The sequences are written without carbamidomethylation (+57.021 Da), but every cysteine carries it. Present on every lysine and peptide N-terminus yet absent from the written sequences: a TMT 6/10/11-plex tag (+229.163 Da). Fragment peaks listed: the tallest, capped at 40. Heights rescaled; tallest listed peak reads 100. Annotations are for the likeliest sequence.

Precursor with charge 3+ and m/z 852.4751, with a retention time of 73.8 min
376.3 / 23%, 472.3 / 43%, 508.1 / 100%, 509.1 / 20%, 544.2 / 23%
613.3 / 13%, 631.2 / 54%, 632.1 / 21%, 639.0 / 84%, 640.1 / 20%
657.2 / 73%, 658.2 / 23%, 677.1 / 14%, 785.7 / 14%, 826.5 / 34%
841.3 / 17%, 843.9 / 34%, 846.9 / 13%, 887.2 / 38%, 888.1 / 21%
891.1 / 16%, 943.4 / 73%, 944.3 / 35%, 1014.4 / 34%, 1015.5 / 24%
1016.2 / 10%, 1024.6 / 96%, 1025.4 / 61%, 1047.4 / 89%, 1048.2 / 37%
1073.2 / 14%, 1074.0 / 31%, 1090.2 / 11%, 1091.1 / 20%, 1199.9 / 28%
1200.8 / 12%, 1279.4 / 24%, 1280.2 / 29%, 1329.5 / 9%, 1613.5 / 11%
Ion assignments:
y1+: 376.3
y4+: 943.4
y4++: 472.3
y5+: 1014.4
y7++: 639.0
y14++: 1024.6
b2+: 508.1
b6+: 891.1
b9+: 1279.4
b15++: 1090.2
y15-H2O++: 1073.2
b9-H2O++: 631.2
b2+ 13C: 509.1
y4+ 13C: 944.3
y5+ 13C: 1015.5
Assignment: YDPATNSWDYVAPLKK
Conf.: very likely
Runners-up: -
Modifications: only the fixed ones
Error: -0.2 ppm
Intensity explained: 48%
Backbone bonds with an ion: 6 of 15
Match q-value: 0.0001
From protein: Kelch-like protein 22 (Klhl22, Q99JN2)
Residues: 419-434
Organism: Mus musculus
Order taken from the database: Y1-D2, P3-N6, S7-D9, Y10-V11, P13-K15

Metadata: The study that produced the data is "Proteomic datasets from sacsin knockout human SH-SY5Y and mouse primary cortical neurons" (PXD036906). The sample was obtained from Mus musculus. Cleavage enzyme: trypsin. Which fragmentation method? CID. Fragments were measured at unit resolution, so match them within 0.5 m/z.